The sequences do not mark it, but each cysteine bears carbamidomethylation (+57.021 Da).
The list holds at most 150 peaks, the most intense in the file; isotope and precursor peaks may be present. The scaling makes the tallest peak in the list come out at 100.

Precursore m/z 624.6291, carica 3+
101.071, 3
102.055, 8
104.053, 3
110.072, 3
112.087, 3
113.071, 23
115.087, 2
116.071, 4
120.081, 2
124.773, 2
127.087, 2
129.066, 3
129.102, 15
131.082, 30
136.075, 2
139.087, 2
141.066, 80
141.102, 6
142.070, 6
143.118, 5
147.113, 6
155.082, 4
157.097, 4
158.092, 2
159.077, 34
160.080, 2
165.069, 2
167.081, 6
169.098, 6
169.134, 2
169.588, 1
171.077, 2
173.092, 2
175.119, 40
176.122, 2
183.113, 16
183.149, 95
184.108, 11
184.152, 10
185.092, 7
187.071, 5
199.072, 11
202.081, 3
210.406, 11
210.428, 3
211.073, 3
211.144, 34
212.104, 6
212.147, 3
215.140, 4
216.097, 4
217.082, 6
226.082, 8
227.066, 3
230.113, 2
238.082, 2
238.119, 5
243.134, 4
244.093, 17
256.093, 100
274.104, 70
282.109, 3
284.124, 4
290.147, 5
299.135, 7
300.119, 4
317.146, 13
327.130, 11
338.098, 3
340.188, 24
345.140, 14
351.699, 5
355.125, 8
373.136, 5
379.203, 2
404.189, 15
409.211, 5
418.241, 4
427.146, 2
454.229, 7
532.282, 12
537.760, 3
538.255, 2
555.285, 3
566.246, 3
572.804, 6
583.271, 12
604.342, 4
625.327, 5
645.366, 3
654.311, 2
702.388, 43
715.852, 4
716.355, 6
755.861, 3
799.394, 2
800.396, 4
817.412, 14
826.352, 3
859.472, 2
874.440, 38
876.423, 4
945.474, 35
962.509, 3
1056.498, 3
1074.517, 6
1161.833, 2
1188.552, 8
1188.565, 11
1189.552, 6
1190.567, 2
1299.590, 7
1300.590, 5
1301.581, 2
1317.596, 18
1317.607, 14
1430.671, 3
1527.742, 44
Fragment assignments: 256.093 b3-H2O, 183.149 internal-PI-CO, 141.066 b2-H2O, 274.104 b3, 1527.742 y14, 702.388 y6, 175.119 y1, 874.440 y8, 945.474 y9, 211.144 internal-PI, 159.077 b2, 131.082 a2, 340.188 internal-PIE, 244.093 internal-EN, 404.189 y3, 817.412 y7, 345.140 b4, 1317.607 y12, 317.146 a4, 583.271 internal-PIENE, 532.282 y4, 327.130 b4-H2O, 1188.565 y11, 199.072 internal-TD-H2O, 184.152 internal-PI-CO iso1, 226.082 internal-EN-H2O, 102.055 E immonium, 355.125 internal-ENE-H2O, 1299.590 y12-H2O, 454.229 internal-PIEN, 142.070 b2-H2O iso1, 1074.517 y10, 217.082 internal-TD, 169.098 internal-AP, 141.102 internal-AP-CO, 716.355 y13++ iso1, 351.699 y6++, 1300.590 y12-H2O iso1, 409.211 y7++, 373.136 internal-ENE, 187.071 internal-DA, 290.147 y2, 216.097 internal-EN-CO, 243.134 internal-IE, 715.852 y13++, 800.396 y7-NH3, 284.124 internal-DAP, 215.140 internal-IE-CO, 645.366 y5, 755.861 y14-NH3++, 212.147 internal-PI iso1, 537.760 y10++, 129.066 internal-AG, 1056.498 y10-H2O, 112.087 R-NH3 immonium, 101.071 internal-AG-CO, 555.285 b6, 176.122 y1 iso1, 654.311 internal-PIENEA, 160.080 b2 iso1, 158.092 y1-NH3
Assignment: GTDAPIENEAGN(deam)GLKNDR
Posterior probability: 99%
PTMs: deamidation on N12 | Molecular formula: C75H122N24O32 | Calculated monoisotopic mass: 1870.8657 Da | Explained intensity: 79% | Cleavages seen: 16 of 17 | Organism: Cupriavidus necator | Measured neutral mass: 1870.865 Da | Stretches of unproven order: G1-T2

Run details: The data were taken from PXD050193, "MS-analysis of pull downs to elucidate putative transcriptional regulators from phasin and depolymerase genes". The sample was prepared from Cupriavidus necator H16. Recorded for this sample: strain: Re2058/pCB113 (derived from H16); material: promoter pull-down eluate from crude protein extract; medium: mineral salts medium with canola oil and urea; treatment: promoter DNA pull-down. Peptides were produced with trypsin as the protease. Tandem mass spectra were obtained on Q Exactive HF. Processing: isotope clusters collapsed and converted to charge 1; other peaks left as measured.